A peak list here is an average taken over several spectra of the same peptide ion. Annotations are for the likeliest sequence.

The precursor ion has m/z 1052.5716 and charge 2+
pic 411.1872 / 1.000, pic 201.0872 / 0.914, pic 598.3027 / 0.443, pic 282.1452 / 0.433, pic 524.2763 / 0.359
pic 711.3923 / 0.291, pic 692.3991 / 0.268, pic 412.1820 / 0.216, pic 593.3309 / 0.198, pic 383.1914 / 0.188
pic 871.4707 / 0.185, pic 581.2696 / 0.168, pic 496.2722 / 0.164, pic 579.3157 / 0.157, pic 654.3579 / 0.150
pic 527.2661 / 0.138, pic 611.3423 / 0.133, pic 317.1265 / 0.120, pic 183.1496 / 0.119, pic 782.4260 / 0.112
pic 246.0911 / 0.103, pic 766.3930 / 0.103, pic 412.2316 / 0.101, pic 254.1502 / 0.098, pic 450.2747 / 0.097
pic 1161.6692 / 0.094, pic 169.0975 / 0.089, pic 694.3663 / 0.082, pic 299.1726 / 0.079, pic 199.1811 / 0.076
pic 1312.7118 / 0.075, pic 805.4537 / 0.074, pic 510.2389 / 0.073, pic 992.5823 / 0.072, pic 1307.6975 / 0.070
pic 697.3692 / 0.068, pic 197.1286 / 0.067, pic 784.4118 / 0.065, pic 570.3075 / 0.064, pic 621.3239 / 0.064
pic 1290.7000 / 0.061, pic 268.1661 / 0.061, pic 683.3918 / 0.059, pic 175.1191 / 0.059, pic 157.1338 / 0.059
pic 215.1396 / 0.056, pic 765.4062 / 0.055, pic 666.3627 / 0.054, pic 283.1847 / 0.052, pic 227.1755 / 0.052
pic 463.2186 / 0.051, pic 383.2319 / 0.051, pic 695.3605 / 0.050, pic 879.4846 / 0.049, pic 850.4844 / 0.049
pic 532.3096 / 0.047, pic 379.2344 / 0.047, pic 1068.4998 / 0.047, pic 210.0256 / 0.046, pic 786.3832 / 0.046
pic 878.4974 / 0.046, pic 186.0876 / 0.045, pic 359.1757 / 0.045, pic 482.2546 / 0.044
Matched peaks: y9 871.47, b3 +Q[Gln->pyro-Glu]VA 282.15, b4 +E 411.19, b5 +I 524.28, b6 +P 621.32, b8 +LA 805.45, b13-H2O 1312.71, a3 254.15, a4 383.19, a5 496.27, a6 593.33, int. VPA 268.17, int. NAI 299.17, int. MNA 317.13, int. IMN 359.18, int. PAIMN 527.27, int. PAIMNA 598.30, int. PLAELS 611.34
Best candidate: Q[Gln->pyro-Glu]VAEIPLAELSVPAIMNAIAA
Reliability: fairly high
Modifications: cyclisation to pyroglutamate on Q1 | Chemical formula: C95H158N22O29S | Theoretical neutral mass: 2103.1286 Da | Matched intensity: 45% | Backbone bonds with an ion: 6 of 20 | Species: Escherichia coli | Stretches of unproven order: Q1-A3, L7-A8, E9-V12, P13-A21

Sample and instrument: The specimen is from Escherichia coli. Fragmentation type: HCD.